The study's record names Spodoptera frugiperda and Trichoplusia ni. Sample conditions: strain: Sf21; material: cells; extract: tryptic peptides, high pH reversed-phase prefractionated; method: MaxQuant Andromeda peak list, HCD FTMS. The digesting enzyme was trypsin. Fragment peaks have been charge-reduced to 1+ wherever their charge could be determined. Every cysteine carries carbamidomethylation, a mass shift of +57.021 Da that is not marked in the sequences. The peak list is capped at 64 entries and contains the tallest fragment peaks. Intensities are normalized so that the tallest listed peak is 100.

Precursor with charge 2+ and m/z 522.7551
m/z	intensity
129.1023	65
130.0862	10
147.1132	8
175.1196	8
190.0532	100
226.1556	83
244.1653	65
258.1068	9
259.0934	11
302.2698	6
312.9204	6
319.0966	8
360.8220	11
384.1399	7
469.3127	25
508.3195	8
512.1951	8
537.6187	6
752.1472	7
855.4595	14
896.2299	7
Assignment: [+42.0106]-M[+15.9949]EEQPKPK
Reliability: very high
Not ruled out: none close
Molecular formula: C44H73N11O16S; Calculated monoisotopic mass: 1043.4957 Da; Share of listed intensity explained: 86%; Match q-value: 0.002; Taxon: Spodoptera frugiperda; Residues the ladder does not order: E3-Q4, P5-K6
Marked peaks: 147.1132 y1, 244.1653 y2, 469.3127 y4, 855.4595 y7, 190.0532 b1, 319.0966 b2, 129.1023 y1-H2O, 130.0862 y1-NH3, 226.1556 y2-H2O, 384.1399 b3-CH4SO, 258.1068 EQ internal, 259.0934 EE internal